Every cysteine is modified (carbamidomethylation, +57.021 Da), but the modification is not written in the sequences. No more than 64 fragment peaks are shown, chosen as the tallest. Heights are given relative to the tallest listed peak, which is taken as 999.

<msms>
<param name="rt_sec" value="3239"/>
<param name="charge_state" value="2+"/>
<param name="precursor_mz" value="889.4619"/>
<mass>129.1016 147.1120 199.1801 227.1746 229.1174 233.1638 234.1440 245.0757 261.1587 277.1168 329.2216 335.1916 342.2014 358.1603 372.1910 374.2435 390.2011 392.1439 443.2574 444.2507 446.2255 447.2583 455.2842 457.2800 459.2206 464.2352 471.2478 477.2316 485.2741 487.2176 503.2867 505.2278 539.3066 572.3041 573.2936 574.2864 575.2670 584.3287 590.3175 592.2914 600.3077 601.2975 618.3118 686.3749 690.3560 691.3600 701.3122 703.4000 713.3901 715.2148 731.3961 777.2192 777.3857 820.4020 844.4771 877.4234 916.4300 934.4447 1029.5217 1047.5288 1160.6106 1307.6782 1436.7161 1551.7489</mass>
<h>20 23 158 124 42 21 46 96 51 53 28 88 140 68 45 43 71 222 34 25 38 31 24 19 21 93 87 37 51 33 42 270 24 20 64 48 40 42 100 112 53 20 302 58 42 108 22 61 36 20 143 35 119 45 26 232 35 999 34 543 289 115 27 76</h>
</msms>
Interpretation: ILDEFLLGGEVQETSK - 0.99
PTMs: none
Elemental formula: C79H128N18O28
Theoretical neutral mass: 1776.9145 Da
Error: -3.0 ppm
Intensity explained: 86%
Backbone bonds with an ion: 14 of 15
Protein: AP-1 complex subunit sigma-2 (AP1S2, P56377)
Protein's organism: Homo sapiens
Neutral mass: 1776.909 Da
Order taken from the database: none
Annotated peaks: y1-H2O at 129.1016; y1 at 147.1120; a2 at 199.1801; b2 at 227.1746; internal-LD at 229.1174; internal-FL-CO at 233.1638; y2 at 234.1440; internal-DE at 245.0757; internal-FL at 261.1587; internal-EF at 277.1168; y3 at 335.1916; b3 at 342.2014; internal-LDE at 358.1603; internal-EFL-H2O at 372.1910; internal-FLL at 374.2435; internal-EFL at 390.2011; internal-DEF at 392.1439; y4-H2O at 446.2255; y4 at 464.2352; b4 at 471.2478; internal-EFLL at 503.2867; internal-LDEF at 505.2278; y5-H2O at 574.2864; y5-NH3 at 575.2670; a5 at 590.3175; y5 at 592.2914; b5 at 618.3118; y6 at 691.3600; a6 at 703.4000; b6-H2O at 713.3901; b6 at 731.3961; y7 at 820.4020; b7 at 844.4771; y8 at 877.4234; y9-H2O at 916.4300; y9 at 934.4447; y10-H2O at 1029.5217; y10 at 1047.5288; y11 at 1160.6106; y12 at 1307.6782; y13 at 1436.7161; y14 at 1551.7489

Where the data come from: The sample was taken from Homo sapiens. The fragments were produced by HCD.